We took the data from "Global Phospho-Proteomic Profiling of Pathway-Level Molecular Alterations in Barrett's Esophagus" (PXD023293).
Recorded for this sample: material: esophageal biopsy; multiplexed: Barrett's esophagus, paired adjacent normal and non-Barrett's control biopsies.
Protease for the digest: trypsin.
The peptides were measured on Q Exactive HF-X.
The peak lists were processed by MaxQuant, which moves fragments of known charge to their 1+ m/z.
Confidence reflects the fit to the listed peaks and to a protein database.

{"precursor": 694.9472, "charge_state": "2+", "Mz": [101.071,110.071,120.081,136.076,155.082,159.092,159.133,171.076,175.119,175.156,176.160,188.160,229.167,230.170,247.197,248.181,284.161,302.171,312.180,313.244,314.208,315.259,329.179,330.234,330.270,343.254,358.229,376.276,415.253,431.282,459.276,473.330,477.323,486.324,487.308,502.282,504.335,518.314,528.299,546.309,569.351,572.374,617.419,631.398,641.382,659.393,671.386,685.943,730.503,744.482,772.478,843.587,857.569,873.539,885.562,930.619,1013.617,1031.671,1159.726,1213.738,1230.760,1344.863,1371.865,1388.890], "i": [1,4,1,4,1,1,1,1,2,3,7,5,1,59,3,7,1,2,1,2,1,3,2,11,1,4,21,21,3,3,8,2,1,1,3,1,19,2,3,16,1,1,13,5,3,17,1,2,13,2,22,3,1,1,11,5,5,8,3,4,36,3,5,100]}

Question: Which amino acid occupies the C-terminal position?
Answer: Lysine, i.e. K.

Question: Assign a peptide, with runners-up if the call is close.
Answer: {"[TMT6plex]-QTSILIQK[TMT6plex]": "99%"}

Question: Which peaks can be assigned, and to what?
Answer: Imm-Q (101.07), whole tag (230.17), internal TSI-H2O (284.16), internal TSI (302.17), internal SIL (314.21), a(1) (330.23), b(1) (358.23), y(1) (376.28), internal TSIL (415.25), a(2) (431.28), b(2) (459.28), y(2)-H2O (486.32), y(2)-NH3 (487.31), y(2) (504.34), a(3) (518.31), b(3)-H2O (528.30), b(3) (546.31), y(3) (617.42), a(4) (631.40), b(4)-H2O (641.38), b(4) (659.39), precursor-H2O++ (685.94), y(4) (730.50), a(5) (744.48), b(5) (772.48), y(5) (843.59), a(6) (857.57), b(6) (885.56), y(6) (930.62), b(7) (1013.62), y(7) (1031.67), precursor (1388.89)

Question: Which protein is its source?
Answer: Serine protease inhibitor Kazal-type 1 (SPINK1, P00995), residues 68 to 75.

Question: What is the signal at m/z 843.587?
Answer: The signal at m/z 843.587 corresponds to y(5), namely the last 5 residues (ILIQK), charge 1+.